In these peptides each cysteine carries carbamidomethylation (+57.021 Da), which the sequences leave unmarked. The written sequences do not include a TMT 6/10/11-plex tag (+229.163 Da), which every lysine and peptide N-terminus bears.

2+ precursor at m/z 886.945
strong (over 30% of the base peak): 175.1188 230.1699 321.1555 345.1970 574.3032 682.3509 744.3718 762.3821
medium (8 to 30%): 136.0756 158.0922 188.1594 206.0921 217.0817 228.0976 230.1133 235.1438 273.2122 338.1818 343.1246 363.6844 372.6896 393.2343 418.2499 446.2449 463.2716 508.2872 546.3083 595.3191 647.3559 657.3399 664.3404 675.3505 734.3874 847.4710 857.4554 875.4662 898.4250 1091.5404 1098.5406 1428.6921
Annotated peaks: immonium Y 136.0756, y1-NH3 158.0922, y1 175.1188, int TD 217.0817, int TQ 230.1133, intact tag 230.1699, y2-NH3 321.1555, y2 338.1818, b1 345.1970, a2 418.2499, b2 446.2449, y4 508.2872, a3 546.3083, b3 574.3032, y5 595.3191, a4 647.3559, b4-H2O 657.3399, b4 675.3505, y6 682.3509, a5 734.3874, b5-H2O 744.3718, b5 762.3821, a6 847.4710, b6-H2O 857.4554, b6 875.4662, y8 898.4250, b8 1091.5404, y10 1098.5406, y13 1428.6921
Proposed peptides: {"DTQTSITDSSAVYR": 0.99}
Chemical formula: C71[13C]4H122N19[15N]O29
Cleavages seen: 11 of 13
Precursor neutral mass: 1771.875 Da

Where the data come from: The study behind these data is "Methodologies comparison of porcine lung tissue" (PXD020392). Derived from Sus scrofa domesticus. Sample details: material: lung tissue; tmt mix: control and hydrogen sulfide inhalation lung samples; fraction: fraction 4. Cleavage enzyme: trypsin. The mass spectrometer used was Orbitrap Fusion Lumos, with HCD as the fragmentation method.